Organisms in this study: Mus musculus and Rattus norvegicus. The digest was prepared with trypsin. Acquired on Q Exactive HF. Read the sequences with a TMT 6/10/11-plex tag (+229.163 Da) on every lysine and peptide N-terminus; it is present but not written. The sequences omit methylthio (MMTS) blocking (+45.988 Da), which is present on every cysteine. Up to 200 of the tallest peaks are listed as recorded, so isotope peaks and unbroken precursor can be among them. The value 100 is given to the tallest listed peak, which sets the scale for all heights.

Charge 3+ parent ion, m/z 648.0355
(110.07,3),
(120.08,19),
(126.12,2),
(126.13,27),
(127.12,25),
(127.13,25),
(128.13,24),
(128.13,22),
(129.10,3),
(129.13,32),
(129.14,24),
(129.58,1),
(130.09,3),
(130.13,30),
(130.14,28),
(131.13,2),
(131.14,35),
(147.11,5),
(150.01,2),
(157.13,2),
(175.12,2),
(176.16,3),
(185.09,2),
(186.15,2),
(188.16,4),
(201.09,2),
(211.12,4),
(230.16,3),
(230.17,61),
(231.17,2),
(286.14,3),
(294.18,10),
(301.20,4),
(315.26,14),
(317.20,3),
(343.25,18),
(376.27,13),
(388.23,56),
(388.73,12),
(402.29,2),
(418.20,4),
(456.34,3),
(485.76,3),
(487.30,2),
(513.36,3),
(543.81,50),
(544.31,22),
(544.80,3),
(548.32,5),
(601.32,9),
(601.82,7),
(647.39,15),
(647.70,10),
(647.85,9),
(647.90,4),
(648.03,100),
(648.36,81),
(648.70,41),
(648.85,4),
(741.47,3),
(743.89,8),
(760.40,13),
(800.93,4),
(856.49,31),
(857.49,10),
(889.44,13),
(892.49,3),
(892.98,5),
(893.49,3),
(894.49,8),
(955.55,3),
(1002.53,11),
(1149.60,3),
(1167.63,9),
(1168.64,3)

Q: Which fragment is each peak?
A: 376.27 = y1 +K | 548.32 = y3 +GD | 388.23 = y5^2 +AR | 543.81 = y8^2 +VPD | 601.32 = y9^2 +D | 743.89 = y12^2 +GID | 343.25 = b1 +L | 456.34 = b2 +I | 513.36 = b3 +G | 741.47 = b5 +ID | 856.49 = b6 +D | 955.55 = b7 +V | 1167.63 = b9 +PD | 485.76 = y7-17^2 | 315.26 = a1 | 648.03 = prec^3 | 286.14 = internal-GID | 230.17 = intact tag | 126.12 = tag reporter | 126.13 = tag reporter | 127.12 = tag reporter | 127.13 = tag reporter | 128.13 = tag reporter | 128.13 = tag reporter | 129.13 = tag reporter | 129.14 = tag reporter | 130.13 = tag reporter | 130.14 = tag reporter | 131.13 = tag reporter | 131.14 = tag reporter | 231.17 = intact tag isotope | 388.73 = y5^2 isotope | 544.31 = y8^2 isotope | 601.82 = y9^2 isotope | 648.36 = prec^3 isotope | 648.70 = prec^3 2nd isotope | 857.49 = b6 isotope | 1168.64 = b9 isotope

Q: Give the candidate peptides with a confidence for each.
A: LIGIDDVPDARGDK
Match probability: 0.99
Also possible: none

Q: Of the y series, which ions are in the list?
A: y1, y3, y5, y8, y9 and y12.

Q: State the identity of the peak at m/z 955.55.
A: m/z 955.55 = b7; the first 7 residues (LIGIDDV), charge 1+.